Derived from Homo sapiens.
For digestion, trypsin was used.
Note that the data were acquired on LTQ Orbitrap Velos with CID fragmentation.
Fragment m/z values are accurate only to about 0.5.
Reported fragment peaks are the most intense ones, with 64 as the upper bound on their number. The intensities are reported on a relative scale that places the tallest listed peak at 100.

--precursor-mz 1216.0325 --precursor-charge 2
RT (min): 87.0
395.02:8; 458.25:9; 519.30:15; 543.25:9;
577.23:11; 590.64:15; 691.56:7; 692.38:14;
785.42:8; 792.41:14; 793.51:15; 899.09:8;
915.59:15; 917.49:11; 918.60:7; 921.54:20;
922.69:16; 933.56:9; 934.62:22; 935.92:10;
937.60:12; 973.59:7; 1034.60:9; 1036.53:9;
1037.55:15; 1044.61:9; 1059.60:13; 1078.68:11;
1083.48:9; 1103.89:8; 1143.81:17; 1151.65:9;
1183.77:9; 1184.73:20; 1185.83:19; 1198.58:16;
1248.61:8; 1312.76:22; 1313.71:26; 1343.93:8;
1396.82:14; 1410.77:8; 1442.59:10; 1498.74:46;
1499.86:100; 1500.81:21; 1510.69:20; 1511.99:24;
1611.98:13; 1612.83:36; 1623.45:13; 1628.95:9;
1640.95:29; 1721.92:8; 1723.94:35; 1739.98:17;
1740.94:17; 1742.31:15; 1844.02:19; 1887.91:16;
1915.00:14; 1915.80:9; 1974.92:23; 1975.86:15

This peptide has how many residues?
21 residues in total.

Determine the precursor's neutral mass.
By the relation M = (m/z − 1.00728) × 2, M is 2430.050 Da.

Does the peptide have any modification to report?
Nope.

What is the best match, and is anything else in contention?
NTEISFQLGEEFDETTADDRN
How sure: high, 99%

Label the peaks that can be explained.
519.30	y4
691.56	y6
792.41	y7
921.54	y8
1036.53	y9
1183.77	y10
1312.76	y11
1498.74	y13
1611.98	y14
1739.98	y15
458.25	b4
692.38	b6
933.56	b8
1248.61	b11
1510.69	b13
1721.92	y15-H2O
915.59	b8-H2O
973.59	b9-NH3
1723.94	b15-NH3